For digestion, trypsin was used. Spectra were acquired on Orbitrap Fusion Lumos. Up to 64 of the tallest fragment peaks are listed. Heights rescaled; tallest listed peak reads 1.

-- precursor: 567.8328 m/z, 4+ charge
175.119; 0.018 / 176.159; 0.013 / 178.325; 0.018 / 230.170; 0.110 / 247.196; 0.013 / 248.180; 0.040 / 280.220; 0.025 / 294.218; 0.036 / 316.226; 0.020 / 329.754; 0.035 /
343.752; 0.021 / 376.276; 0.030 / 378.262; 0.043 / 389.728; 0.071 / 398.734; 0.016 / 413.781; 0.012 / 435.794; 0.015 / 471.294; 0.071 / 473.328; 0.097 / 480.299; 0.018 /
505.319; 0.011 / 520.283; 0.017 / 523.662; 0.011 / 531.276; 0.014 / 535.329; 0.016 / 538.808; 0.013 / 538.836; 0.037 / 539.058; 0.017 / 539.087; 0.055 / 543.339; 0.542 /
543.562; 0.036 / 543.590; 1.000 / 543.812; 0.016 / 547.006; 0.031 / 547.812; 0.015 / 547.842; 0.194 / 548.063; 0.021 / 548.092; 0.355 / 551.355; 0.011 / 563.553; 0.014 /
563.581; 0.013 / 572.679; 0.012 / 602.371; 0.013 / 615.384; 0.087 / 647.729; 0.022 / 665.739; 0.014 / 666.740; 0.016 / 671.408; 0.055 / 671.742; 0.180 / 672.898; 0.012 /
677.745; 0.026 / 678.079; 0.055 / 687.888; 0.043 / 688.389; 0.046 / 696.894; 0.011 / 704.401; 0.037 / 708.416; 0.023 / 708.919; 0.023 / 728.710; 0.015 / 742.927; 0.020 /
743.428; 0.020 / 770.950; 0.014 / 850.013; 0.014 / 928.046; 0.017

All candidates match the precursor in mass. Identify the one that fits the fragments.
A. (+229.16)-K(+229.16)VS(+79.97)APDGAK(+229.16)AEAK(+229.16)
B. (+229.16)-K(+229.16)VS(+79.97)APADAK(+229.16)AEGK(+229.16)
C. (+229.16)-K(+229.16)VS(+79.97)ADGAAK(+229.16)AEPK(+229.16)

The answer is C, (+229.16)-K(+229.16)VS(+79.97)ADGAAK(+229.16)AEPK(+229.16). Count the b and y ions that match: 5 for A, 5 for B and 10 for C.

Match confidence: 0.99
Peak identities:
543.590: precursor-H3PO4 4+ isotope
543.339: precursor-H3PO4 4+
230.170: whole tag
473.328: y2
615.384: y8 2+
471.294: b5-H3PO4 2+
378.262: b3-H3PO4 2+
294.218: b1 2+
376.276: y1
708.416: y10 2+
708.919: y10 2+ isotope
343.752: b2 2+
743.428: y11-H3PO4 2+ isotope
742.927: y11-H3PO4 2+
520.283: b5 2+
535.329: b7-H3PO4 2+
563.581: precursor-NH3 4+
602.371: y3
413.781: b4-H3PO4 2+
672.898: y9 2+
551.355: y6 2+